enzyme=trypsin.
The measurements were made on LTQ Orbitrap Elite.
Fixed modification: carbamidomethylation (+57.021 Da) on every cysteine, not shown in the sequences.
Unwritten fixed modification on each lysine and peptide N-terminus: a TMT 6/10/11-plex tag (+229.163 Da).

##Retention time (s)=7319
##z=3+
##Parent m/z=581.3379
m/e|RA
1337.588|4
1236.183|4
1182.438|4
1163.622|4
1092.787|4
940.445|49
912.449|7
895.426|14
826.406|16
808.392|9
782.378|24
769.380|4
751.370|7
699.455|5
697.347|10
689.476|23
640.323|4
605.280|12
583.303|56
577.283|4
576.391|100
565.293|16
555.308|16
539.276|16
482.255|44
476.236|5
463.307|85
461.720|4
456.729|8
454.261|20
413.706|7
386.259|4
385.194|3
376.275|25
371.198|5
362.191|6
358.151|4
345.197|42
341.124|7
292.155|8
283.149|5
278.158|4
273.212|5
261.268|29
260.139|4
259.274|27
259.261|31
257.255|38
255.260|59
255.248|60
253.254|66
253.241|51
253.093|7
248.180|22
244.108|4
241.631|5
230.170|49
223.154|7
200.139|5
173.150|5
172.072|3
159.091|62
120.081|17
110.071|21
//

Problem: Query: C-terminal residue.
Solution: That is lysine (K).

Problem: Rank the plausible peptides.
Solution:
1. DHTWGNLILSK | 99%

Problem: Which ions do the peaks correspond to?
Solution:
m/z 110.071: imm. H
m/z 159.091: imm. W
m/z 172.072: internal-GN
m/z 223.154: y_2-18^2
m/z 230.170: whole tag
m/z 241.631: b_2^2
m/z 244.108: internal-WG
m/z 283.149: b_3-18^2
m/z 292.155: b_3^2
m/z 345.197: b_1
m/z 358.151: internal-WGN
m/z 376.275: y_1
m/z 385.194: b_4^2
m/z 413.706: b_5^2
m/z 454.261: a_2
m/z 461.720: b_6-18^2
m/z 463.307: y_2
m/z 482.255: b_2
m/z 555.308: a_3
m/z 565.293: b_3-18
m/z 576.391: y_3
m/z 583.303: b_3
m/z 689.476: y_4
m/z 751.370: b_4-18
m/z 769.380: b_4
m/z 808.392: b_5-18
m/z 826.406: b_5
m/z 912.449: a_6
m/z 940.445: b_6

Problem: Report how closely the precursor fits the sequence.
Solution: Theoretical m/z 581.3382; mass error -0.6 ppm.

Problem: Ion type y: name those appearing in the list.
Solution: y1, y2, y3 and y4.